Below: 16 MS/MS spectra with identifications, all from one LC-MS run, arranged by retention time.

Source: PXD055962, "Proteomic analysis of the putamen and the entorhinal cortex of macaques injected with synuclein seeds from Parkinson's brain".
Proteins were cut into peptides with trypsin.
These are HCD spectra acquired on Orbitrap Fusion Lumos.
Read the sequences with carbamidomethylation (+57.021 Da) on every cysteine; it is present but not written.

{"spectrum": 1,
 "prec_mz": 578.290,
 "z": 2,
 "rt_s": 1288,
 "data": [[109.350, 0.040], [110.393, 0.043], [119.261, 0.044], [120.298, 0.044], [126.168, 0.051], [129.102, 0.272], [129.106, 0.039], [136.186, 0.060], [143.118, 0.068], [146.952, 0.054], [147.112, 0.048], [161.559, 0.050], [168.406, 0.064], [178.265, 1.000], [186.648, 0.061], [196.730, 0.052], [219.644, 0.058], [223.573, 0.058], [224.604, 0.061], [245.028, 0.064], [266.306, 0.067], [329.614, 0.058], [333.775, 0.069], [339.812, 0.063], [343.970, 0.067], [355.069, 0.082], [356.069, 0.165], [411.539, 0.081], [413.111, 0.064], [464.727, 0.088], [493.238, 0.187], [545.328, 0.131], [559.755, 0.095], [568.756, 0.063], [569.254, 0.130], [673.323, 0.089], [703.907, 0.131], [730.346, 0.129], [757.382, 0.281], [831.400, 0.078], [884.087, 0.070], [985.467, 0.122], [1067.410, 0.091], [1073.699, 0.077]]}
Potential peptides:
* AVGPTGGGGETPR | 90%
Calculated monoisotopic mass: 1154.5680 Da | Share of listed intensity explained: 16%
Ions assigned:
mz,ion
143.118,a2
464.727,y10++
493.238,y11++
673.323,y7
730.346,y8
831.400,y9
985.467,y11

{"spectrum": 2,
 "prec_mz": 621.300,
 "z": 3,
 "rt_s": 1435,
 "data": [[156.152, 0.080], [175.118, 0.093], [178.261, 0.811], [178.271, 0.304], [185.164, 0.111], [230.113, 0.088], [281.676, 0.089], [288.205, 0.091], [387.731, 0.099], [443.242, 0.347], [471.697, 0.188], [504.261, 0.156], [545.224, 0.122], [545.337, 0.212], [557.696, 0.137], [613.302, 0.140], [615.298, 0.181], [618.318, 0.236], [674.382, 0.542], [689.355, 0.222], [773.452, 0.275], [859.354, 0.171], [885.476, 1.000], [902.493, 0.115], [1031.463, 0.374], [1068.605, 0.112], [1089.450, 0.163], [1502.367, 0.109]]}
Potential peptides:
* EQNRDSETEVEELRK | 90%
Calculated monoisotopic mass: 1860.8813 Da | Share of listed intensity explained: 37%
Ions assigned:
mz,ion
230.113,a2
443.242,y7-NH3++
471.697,b8-H2O++
545.224,b9++
545.337,y4
615.298,prec-H2O+++
674.382,y5
773.452,y6
859.354,b7
902.493,y7
1089.450,b9

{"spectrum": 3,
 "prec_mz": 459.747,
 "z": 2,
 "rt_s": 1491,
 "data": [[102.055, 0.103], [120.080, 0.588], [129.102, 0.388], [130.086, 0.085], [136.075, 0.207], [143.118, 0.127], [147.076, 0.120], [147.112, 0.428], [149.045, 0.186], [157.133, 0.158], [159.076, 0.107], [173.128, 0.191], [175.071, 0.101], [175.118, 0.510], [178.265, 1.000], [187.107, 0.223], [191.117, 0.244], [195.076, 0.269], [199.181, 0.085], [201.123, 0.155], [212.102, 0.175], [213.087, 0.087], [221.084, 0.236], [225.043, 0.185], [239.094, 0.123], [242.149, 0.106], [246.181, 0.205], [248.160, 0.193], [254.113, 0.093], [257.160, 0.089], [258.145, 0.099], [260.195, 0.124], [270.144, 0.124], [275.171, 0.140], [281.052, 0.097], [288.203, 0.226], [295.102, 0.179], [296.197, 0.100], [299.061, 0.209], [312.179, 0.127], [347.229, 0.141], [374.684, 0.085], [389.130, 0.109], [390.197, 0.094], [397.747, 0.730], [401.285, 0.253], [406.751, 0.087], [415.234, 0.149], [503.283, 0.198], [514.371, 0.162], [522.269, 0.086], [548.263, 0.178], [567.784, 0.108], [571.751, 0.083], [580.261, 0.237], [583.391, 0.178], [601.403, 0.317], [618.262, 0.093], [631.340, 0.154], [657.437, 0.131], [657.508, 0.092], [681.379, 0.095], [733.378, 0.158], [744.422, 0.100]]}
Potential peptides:
* SSLQLDQK | 90%
Calculated monoisotopic mass: 917.4818 Da | Share of listed intensity explained: 17%
Ions assigned:
mz,ion
129.102,y1-H2O
130.086,y1-NH3
147.076,a2
147.112,y1
175.071,b2
257.160,y2-H2O
258.145,y2-NH3
270.144,b3-H2O
275.171,y2
390.197,y3
503.283,y4
631.340,y5
744.422,y6

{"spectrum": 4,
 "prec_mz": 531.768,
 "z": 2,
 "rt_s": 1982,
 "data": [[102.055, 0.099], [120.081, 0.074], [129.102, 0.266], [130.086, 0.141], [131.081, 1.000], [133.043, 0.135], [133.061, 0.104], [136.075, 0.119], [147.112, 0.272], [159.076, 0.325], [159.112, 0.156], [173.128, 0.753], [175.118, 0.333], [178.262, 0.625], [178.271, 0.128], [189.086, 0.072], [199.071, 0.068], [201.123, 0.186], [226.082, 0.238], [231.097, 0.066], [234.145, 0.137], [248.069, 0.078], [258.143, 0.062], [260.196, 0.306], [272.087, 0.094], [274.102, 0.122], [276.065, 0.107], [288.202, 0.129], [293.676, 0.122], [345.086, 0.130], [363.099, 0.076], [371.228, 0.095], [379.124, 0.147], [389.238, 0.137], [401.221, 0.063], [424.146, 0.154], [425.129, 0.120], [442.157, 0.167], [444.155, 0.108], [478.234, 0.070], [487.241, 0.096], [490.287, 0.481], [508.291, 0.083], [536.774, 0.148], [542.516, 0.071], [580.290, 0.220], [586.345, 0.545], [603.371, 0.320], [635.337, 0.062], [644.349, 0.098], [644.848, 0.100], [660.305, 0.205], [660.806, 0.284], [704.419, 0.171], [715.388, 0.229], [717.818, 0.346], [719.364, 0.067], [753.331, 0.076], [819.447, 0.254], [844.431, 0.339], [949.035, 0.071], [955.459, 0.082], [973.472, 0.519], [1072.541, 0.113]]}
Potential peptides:
* ENDTLTEIK | 99%
Calculated monoisotopic mass: 1061.5241 Da | Share of listed intensity explained: 29%
Ions assigned:
mz,ion
102.055,a1
129.102,y1-H2O
130.086,y1-NH3
147.112,y1
226.082,b2-H2O
260.196,y2
293.676,y5-NH3++
371.228,y3-H2O
389.238,y3
401.221,y7-H2O++
442.157,b4-H2O
490.287,y4
586.345,y5-NH3
603.371,y5
704.419,y6
819.447,y7
Apparently also in the isolation window: SADCSVEEEPWKR (3+), giving b2 159.076, y1 175.118, b3 274.102, y5 715.388, y6 844.431, y7 973.472, y8 1072.541

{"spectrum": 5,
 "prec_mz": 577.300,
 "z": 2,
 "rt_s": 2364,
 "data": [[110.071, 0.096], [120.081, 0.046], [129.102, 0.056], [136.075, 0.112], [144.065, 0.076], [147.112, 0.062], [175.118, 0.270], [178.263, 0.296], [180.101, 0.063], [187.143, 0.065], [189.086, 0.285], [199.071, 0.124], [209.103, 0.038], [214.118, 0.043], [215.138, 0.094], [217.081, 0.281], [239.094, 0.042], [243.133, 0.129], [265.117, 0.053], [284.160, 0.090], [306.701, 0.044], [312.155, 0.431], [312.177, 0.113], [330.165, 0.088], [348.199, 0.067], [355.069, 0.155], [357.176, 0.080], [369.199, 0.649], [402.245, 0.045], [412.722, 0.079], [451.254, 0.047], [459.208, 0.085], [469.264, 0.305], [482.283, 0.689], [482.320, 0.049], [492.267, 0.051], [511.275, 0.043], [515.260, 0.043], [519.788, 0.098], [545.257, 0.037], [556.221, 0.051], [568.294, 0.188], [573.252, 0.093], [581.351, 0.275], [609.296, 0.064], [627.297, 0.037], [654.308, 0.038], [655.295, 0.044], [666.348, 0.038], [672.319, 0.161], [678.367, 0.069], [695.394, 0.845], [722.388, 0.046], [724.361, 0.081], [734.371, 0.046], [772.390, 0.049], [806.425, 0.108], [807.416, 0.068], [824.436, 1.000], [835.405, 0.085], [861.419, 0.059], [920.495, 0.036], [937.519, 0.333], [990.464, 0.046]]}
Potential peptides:
* DTLENVIGHR | 99%
Calculated monoisotopic mass: 1152.5887 Da | Share of listed intensity explained: 80%
Ions assigned:
mz,ion
110.071,immonium H
175.118,y1
187.143,internal-TL-CO
189.086,a2
199.071,b2-H2O
214.118,internal-NV
215.138,internal-TL
217.081,b2
243.133,internal-LE
312.155,b3-H2O
312.177,y2
330.165,b3
348.199,y6++
357.176,internal-LEN
369.199,y3
412.722,y7++
459.208,b4
469.264,y8++
482.283,y4
511.275,y9-NH3++
519.788,y9++
545.257,a5
556.221,b5-NH3
568.294,prec-H2O++
573.252,b5
581.351,y5
654.308,b6-H2O
655.295,b6-NH3
672.319,b6
678.367,y6-NH3
695.394,y6
806.425,y7-H2O
807.416,y7-NH3
824.436,y7
920.495,y8-NH3
937.519,y8

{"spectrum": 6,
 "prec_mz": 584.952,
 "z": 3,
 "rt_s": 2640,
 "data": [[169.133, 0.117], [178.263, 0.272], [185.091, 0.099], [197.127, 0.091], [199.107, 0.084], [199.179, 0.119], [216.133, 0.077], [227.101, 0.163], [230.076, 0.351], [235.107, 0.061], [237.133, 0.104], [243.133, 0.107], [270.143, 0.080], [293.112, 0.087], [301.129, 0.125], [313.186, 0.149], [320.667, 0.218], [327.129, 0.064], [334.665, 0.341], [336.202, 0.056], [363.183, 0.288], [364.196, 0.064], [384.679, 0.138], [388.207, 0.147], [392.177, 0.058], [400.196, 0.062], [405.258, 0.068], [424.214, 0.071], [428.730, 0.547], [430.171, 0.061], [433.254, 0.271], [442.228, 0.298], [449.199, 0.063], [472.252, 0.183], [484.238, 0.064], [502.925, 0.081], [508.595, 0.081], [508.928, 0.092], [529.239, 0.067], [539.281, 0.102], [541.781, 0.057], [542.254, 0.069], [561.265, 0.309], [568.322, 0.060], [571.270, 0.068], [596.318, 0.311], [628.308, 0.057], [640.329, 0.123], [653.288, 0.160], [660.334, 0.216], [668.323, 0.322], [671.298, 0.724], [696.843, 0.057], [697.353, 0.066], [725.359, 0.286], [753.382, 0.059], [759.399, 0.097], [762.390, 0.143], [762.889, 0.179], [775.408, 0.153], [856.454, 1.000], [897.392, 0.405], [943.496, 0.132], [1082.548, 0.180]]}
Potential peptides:
* GGDPSKEPEPVVHYEI | 99%
Calculated monoisotopic mass: 1751.8366 Da | Share of listed intensity explained: 74%
Ions assigned:
mz,ion
169.133,internal-PV-CO
185.091,internal-PS
197.127,internal-PV
199.107,internal-EP-CO
216.133,internal-SK
227.101,internal-EP
230.076,b3
237.133,internal-VH
243.133,y2-H2O
293.112,internal-YE
301.129,internal-HY
313.186,internal-PSK
327.129,b4
336.202,internal-VVH
384.679,b8++
400.196,internal-VHY
428.730,y7++
430.171,internal-HYE
433.254,internal-PVVH
442.228,internal-PSKE
449.199,b9++
484.238,internal-KEPE
508.595,y13+++
508.928,y13+++ isotope
529.239,internal-VHYE
539.281,internal-PSKEP
541.781,y9++
542.254,b6
561.265,y4
596.318,internal-PVVHY
653.288,b7-H2O
660.334,y5
668.323,internal-PSKEPE
671.298,b7
725.359,internal-PVVHYE
753.382,y13-H2O++
759.399,y6
762.390,y13++
762.889,y13++ isotope
856.454,y7
897.392,b9
1082.548,y9

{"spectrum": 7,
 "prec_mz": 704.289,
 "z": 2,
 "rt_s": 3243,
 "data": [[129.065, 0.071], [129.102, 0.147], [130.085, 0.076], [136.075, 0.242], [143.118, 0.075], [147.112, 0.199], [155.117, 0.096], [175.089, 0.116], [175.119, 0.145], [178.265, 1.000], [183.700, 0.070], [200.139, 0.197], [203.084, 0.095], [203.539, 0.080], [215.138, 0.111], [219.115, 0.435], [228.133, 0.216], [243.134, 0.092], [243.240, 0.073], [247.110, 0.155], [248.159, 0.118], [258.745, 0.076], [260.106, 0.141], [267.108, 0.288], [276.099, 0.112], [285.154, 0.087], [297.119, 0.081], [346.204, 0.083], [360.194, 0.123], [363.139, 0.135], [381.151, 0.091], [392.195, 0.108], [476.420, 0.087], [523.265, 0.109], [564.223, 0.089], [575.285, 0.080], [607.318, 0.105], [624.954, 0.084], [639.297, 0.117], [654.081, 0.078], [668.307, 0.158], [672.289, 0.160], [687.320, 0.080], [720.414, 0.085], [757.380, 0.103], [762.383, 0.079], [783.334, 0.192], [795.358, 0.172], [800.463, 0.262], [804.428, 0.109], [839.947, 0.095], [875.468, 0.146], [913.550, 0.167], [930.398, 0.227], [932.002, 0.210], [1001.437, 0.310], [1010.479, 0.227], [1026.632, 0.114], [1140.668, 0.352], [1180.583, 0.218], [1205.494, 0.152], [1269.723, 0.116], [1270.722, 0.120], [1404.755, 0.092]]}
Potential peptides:
* MAGM[+15.9949]AFDFENMK | 99%
Calculated monoisotopic mass: 1406.5669 Da | Share of listed intensity explained: 21%
Ions assigned:
mz,ion
129.102,y1-H2O
130.085,y1-NH3
147.112,y1
175.089,a2
203.084,b2
260.106,b3
392.195,y3
668.307,y5
672.289,prec-CH4SO++
783.334,y6
930.398,y7
1001.437,y8
1205.494,y10
Apparently also in the isolation window: HENIIGINDIIR (2+), giving y1 175.119, b2 267.108, b3 381.151, b5 607.318, y7 800.463, y8 913.550, y9 1026.632, y10 1140.668

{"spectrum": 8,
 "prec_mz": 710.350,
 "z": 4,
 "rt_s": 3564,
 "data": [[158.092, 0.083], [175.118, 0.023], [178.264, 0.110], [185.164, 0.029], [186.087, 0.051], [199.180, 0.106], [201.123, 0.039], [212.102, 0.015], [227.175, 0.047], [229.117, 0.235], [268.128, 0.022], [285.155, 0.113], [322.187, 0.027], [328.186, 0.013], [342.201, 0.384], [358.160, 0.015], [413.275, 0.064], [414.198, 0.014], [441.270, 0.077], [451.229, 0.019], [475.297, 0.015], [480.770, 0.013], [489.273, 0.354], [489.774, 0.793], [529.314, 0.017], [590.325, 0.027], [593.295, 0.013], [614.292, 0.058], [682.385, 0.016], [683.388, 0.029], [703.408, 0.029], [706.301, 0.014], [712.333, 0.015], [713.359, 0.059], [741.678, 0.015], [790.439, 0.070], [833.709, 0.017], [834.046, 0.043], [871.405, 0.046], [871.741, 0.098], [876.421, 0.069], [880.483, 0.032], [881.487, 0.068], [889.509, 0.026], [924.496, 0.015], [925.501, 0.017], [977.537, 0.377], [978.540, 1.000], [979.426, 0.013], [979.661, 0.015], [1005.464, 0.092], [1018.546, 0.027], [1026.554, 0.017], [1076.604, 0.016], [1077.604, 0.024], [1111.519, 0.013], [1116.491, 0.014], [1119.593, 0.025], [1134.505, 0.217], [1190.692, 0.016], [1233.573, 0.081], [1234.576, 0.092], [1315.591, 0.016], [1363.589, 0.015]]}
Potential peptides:
* LILNYSPRDEEEEMTEVSLDATKR | 90%
Calculated monoisotopic mass: 2837.3753 Da | Share of listed intensity explained: 13%
Ions assigned:
mz,ion
158.092,y1-NH3
175.118,y1
199.180,a2
227.175,b2
475.297,y4
590.325,y5
703.408,y6
712.333,y18+++
790.439,y7
833.709,y21+++
834.046,y21+++ isotope
871.405,y22+++
871.741,y22+++ isotope
889.509,y8
1018.546,y9
1111.519,y19++
1119.593,y10
Apparently also in the isolation window: NAVEEYVYEFR (2+), giving b2 186.087, b3 285.155, y2 322.187, b4 414.198, y3 451.229, y4 614.292, b6 706.301, y5 713.359, y6 876.421, y7 1005.464, y8 1134.505, y9 1233.573

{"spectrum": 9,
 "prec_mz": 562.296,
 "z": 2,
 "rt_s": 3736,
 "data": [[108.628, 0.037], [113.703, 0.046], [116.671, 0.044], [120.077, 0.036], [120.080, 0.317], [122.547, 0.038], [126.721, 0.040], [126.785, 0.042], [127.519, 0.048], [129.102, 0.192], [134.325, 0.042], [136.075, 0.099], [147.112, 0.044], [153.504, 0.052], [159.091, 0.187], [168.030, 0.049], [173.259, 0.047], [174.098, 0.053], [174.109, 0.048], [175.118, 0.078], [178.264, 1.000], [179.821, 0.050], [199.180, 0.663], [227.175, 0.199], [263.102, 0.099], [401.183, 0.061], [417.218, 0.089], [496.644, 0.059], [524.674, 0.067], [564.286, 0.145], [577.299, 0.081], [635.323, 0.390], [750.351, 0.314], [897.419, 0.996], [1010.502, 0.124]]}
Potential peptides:
* LLFDAFNQR | 99%
Calculated monoisotopic mass: 1122.5822 Da | Share of listed intensity explained: 58%
Ions assigned:
mz,ion
120.080,immonium F
175.118,y1
199.180,a2
227.175,b2
263.102,internal-FD
417.218,y3
564.286,y4
635.323,y5
750.351,y6
897.419,y7
1010.502,y8

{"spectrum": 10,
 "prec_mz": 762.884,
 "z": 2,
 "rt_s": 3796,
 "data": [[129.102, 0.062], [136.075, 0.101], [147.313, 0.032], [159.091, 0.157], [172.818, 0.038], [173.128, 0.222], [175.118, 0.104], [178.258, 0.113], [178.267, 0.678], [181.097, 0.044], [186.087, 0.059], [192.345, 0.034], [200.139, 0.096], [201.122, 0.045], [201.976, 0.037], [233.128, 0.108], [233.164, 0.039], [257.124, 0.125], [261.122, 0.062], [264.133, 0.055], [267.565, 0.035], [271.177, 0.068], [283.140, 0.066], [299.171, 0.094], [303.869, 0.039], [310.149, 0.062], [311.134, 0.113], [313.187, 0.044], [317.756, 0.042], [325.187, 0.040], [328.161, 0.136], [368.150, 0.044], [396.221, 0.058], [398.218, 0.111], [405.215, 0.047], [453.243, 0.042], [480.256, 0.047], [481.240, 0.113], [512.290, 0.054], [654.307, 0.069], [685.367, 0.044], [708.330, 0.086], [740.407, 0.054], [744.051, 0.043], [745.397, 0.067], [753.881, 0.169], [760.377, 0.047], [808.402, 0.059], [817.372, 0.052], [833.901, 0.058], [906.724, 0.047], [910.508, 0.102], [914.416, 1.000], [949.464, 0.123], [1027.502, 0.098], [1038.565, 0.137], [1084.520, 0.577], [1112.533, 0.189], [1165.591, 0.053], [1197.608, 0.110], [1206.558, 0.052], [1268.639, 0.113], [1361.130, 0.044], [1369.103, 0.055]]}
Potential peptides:
* QGAAIGIPYFTACR | 99%
Calculated monoisotopic mass: 1523.7555 Da | Share of listed intensity explained: 47%
Ions assigned:
mz,ion
136.075,immonium Y
175.118,y1
186.087,b2
233.128,internal-PY-CO
257.124,b3
261.122,internal-PY
310.149,b4-H2O
311.134,b4-NH3
313.187,internal-GAAI
328.161,b4
480.256,b6-H2O
481.240,b6-NH3
654.307,y5
753.881,prec-H2O++
817.372,y6
914.416,y7
1027.502,y8
1084.520,y9
1197.608,y10
1268.639,y11

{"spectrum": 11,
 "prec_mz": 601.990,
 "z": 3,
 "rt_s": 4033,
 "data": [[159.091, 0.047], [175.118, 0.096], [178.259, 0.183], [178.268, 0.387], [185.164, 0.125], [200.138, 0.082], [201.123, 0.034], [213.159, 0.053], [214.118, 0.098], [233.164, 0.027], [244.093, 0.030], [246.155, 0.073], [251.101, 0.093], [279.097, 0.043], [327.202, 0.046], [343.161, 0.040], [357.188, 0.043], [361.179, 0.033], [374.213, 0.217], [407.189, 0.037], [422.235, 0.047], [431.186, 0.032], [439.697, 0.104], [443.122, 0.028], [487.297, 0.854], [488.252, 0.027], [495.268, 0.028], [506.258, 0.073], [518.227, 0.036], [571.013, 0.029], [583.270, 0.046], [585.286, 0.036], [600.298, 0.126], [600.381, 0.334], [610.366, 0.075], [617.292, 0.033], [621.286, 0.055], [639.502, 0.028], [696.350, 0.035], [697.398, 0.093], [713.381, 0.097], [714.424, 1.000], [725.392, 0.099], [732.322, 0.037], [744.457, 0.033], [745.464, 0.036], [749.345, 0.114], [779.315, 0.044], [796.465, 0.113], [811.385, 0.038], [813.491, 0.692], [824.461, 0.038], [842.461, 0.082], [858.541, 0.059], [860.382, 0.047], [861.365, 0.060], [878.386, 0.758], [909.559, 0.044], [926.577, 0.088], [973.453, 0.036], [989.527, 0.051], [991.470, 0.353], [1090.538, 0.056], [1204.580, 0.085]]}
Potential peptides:
* DYKVDQEIVNIIQAR | 99%
Calculated monoisotopic mass: 1802.9527 Da | Share of listed intensity explained: 75%
Ions assigned:
mz,ion
175.118,y1
185.164,internal-IV-CO
213.159,internal-IV
214.118,internal-VN
244.093,internal-DQ
246.155,y2
251.101,a2
279.097,b2
327.202,internal-IVN
343.161,internal-VDQ
357.188,y3-NH3
374.213,y3
407.189,b3
431.186,b7-NH3++
439.697,b7++
487.297,y4
488.252,b4-H2O
506.258,b4
600.381,y5
621.286,b5
697.398,y6-NH3
714.424,y6
732.322,b6-NH3
749.345,b6
796.465,y7-NH3
813.491,y7
860.382,b7-H2O
861.365,b7-NH3
878.386,b7
926.577,y8
973.453,b8-H2O
991.470,b8
1090.538,b9
1204.580,b10

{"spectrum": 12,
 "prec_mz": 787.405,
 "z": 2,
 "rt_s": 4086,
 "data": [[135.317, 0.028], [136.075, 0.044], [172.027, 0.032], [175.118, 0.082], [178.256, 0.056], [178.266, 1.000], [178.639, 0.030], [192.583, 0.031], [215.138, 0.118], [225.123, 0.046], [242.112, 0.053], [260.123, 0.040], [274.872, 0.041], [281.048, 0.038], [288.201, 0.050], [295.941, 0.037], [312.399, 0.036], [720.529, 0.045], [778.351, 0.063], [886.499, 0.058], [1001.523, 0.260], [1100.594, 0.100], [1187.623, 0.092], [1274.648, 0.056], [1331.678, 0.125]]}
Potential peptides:
* ELGSSVDEVEQLIR | 99%
Calculated monoisotopic mass: 1572.7995 Da | Share of listed intensity explained: 39%
Ions assigned:
mz,ion
175.118,y1
215.138,a2
225.123,b2-H2O
288.201,y2
886.499,y7
1001.523,y8
1100.594,y9
1187.623,y10
1274.648,y11
1331.678,y12

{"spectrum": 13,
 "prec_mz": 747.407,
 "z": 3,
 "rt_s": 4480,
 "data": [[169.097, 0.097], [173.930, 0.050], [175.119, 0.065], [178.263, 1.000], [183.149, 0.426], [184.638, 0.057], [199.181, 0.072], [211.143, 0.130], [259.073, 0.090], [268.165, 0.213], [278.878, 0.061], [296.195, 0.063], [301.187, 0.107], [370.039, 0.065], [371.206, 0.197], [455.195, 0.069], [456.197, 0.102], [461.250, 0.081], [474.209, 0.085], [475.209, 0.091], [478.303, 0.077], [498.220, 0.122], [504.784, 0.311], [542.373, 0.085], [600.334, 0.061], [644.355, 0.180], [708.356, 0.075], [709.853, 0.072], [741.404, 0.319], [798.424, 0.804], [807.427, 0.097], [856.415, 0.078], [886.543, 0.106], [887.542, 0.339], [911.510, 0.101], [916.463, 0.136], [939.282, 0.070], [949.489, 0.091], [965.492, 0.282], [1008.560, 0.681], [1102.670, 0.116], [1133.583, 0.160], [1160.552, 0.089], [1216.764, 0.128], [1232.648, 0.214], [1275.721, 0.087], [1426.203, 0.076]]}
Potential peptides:
* ASPSPTDPIVPAVPIGPPPAGFR | 90%
Calculated monoisotopic mass: 2239.2001 Da | Share of listed intensity explained: 55%
Ions assigned:
mz,ion
169.097,internal-PA
175.119,y1
183.149,internal-PI-CO
211.143,internal-PI
268.165,internal-VPA
371.206,y7++
478.303,internal-PIVPA
498.220,internal-PSPTD
504.784,y10++
644.355,y6
741.404,y7
798.424,y8
911.510,y9
965.492,b10
1008.560,y10
1133.583,b12
1232.648,b13
1275.721,y13

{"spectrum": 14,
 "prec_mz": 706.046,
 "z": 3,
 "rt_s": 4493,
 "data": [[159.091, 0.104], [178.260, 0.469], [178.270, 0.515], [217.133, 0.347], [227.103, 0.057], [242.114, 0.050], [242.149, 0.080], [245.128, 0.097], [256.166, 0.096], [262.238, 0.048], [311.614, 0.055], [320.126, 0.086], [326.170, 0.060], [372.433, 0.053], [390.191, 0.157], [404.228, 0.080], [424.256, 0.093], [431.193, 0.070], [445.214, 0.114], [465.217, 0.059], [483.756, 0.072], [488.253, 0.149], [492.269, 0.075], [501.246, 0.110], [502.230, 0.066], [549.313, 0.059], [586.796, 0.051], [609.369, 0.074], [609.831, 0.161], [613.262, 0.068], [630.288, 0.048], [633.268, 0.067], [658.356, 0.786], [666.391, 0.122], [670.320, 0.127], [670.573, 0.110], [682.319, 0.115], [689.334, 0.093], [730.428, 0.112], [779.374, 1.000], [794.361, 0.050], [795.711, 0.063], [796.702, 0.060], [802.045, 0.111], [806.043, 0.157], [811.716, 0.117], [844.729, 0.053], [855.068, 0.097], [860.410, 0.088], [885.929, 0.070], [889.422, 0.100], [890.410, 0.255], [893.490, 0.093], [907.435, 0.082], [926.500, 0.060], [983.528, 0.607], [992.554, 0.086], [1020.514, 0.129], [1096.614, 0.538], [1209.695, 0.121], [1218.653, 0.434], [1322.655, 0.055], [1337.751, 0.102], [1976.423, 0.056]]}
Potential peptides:
* KGPNIVGPYGLLQPFADAMK | 90%
Calculated monoisotopic mass: 2115.1187 Da | Share of listed intensity explained: 41%
Ions assigned:
mz,ion
390.191,y7++
424.256,internal-PNIV
431.193,internal-PFAD
445.214,y8-H2O++
483.756,b10-NH3++
492.269,b10++
502.230,internal-PFADA
609.369,b6
633.268,internal-PFADAM
666.391,b7
682.319,y6
779.374,y7
889.422,y8-H2O
890.410,y8-NH3
907.435,y8
926.500,b9
983.528,b10
1020.514,y9
1096.614,b11
1209.695,b12
1337.751,b13

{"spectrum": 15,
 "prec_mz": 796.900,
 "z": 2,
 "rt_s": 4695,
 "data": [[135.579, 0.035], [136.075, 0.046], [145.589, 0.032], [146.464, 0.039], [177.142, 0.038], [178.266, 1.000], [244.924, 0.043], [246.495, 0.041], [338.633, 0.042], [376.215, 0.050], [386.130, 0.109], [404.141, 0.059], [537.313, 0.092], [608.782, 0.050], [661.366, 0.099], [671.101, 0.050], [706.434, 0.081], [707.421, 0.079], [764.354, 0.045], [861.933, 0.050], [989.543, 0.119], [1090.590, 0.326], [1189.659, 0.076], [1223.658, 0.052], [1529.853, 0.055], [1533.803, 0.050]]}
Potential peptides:
* DSNSVTTNIMEILR | 90%
Calculated monoisotopic mass: 1591.7876 Da | Share of listed intensity explained: 29%
Ions assigned:
mz,ion
386.130,b4-H2O
404.141,b4
661.366,y5
989.543,y8
1090.590,y9
1189.659,y10

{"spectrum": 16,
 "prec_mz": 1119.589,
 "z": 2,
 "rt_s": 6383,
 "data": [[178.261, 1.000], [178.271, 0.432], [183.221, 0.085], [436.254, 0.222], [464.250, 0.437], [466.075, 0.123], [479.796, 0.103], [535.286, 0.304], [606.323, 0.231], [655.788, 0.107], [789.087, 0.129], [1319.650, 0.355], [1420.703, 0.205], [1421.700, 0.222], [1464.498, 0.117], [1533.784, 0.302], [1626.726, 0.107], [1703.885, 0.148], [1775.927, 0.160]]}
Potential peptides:
* [-17.0265]-QPVGVAAVITPWNFPSAMITR | 90%
Calculated monoisotopic mass: 2237.1667 Da | Share of listed intensity explained: 51%
Ions assigned:
mz,ion
436.254,a5
464.250,b5
535.286,b6
606.323,b7
1319.650,y11
1420.703,y12
1421.700,y12 isotope
1533.784,y13
1703.885,y15